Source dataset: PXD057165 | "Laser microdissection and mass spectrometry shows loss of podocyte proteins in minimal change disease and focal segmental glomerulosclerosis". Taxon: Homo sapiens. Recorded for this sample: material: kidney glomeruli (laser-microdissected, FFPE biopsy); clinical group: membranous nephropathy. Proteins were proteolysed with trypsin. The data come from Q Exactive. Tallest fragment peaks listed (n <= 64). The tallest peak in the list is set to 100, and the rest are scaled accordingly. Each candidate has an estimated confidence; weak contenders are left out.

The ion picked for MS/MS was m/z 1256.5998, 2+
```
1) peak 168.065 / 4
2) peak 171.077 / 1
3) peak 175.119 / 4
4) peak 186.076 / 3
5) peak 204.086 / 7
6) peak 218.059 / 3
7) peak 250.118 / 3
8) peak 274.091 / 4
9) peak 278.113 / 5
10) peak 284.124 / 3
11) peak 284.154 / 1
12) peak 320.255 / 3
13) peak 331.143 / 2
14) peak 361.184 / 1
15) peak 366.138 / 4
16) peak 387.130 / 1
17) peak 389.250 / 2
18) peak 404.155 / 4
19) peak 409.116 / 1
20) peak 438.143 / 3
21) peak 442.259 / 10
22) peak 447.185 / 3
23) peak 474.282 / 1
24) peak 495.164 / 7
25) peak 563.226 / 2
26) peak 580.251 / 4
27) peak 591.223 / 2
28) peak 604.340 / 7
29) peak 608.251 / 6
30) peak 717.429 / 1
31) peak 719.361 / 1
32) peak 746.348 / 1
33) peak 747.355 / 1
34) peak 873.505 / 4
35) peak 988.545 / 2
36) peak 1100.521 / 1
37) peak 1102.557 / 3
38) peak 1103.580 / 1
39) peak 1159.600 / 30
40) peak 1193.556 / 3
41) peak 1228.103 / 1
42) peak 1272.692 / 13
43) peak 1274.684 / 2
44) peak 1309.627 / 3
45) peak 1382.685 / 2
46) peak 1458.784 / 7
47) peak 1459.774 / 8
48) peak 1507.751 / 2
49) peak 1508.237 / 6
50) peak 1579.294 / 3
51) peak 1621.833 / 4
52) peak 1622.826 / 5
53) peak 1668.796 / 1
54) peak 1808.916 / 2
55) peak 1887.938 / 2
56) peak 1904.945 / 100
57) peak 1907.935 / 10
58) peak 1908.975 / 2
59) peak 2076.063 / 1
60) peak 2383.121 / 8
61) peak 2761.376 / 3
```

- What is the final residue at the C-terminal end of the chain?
  It is arginine (R).

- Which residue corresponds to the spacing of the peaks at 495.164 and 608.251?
  Gap: 113.087 | Match: leucine or isoleucine (L/I) | Residue mass: 113.084

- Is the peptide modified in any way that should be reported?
  Yes. To be listed: carbamidomethylation on C3 and formylation on K15.

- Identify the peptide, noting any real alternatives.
  NYC(cam)GLPGEYWLGNDK(fo)ISQLTR, 90%

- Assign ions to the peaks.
  * 175.119 = y1
* 389.250 = y3
* 604.340 = y5
* 717.429 = y6
* 873.505 = y7
* 988.545 = y8
* 1159.600 = y10
* 1272.692 = y11
* 1458.784 = y12
* 1621.833 = y13
* 1904.945 = y16
* 278.113 = b2
* 438.143 = b3
* 495.164 = b4
* 608.251 = b5
* 1887.938 = y16-NH3
* 591.223 = b5-NH3
* 250.118 = a2
* 580.251 = a5
* 218.059 = int C(cam)G
* 284.124 = int PGE
* 331.143 = int C(cam)GL
* 447.185 = int PGEY
* 746.348 = int PGEYWL
* 1622.826 = y13 iso1

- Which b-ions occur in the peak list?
  b2, b3, b4 and b5.

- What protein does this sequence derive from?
  Fibrinogen beta chain (FGB, P02675), residues 314 to 334.